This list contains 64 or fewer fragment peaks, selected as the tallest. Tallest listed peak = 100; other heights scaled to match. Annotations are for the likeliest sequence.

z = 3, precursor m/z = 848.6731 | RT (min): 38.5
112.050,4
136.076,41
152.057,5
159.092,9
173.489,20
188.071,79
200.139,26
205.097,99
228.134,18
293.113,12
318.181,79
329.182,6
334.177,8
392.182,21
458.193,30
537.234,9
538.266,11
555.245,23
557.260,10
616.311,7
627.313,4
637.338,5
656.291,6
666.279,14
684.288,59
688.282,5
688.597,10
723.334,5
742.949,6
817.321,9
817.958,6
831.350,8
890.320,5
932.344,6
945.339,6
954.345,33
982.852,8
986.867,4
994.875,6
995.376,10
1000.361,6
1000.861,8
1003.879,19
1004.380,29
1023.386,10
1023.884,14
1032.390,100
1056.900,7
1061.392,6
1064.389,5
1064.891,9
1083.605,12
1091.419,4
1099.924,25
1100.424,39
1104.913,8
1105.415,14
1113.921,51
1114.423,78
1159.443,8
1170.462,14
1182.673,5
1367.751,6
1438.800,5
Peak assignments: 136.08 is imm. Y | 159.09 is imm. W | 200.14 is a_2 | 205.10 is y_1 | 228.13 is b_2 | 318.18 is y_2 | 329.18 is b_3 | 334.18 is internal GYI | 538.27 is y_4 | 555.25 is b_5-H2O | 637.34 is y_5 | 688.28 is b_6 | 817.32 is b_7 | 932.34 is b_8 | 945.34 is b_16-H2O(2+) | 954.35 is b_16(2+) | 994.88 is b_17-H2O(2+) | 995.38 is b_17-H2O(2+) 13C | 1003.88 is b_17(2+) | 1004.38 is b_17(2+) 13C | 1023.39 is b_18-H2O(2+) | 1023.88 is b_18-NH3(2+) | 1032.39 is b_18(2+) | 1061.39 is b_9 | 1104.91 is b_19-H2O(2+) | 1105.42 is b_19-NH3(2+) | 1113.92 is b_19(2+) | 1114.42 is b_19(2+) 13C | 1170.46 is b_20(2+)
Candidate sequences:
* (cam)-AVTEDDEDEDDDKEDEVGYIW: 0.40
Measured neutral mass: 2542.997 Da

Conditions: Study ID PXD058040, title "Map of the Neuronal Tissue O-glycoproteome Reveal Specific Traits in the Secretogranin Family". The specimen is from Homo sapiens. Sample details: strain: SH-SY5Y; material: conditioned culture medium (secretome); genotype: wild type; medium: serum-free RPMI. The proteins underwent trypsin digestion. Instrument and fragmentation method: Orbitrap Fusion, HCD.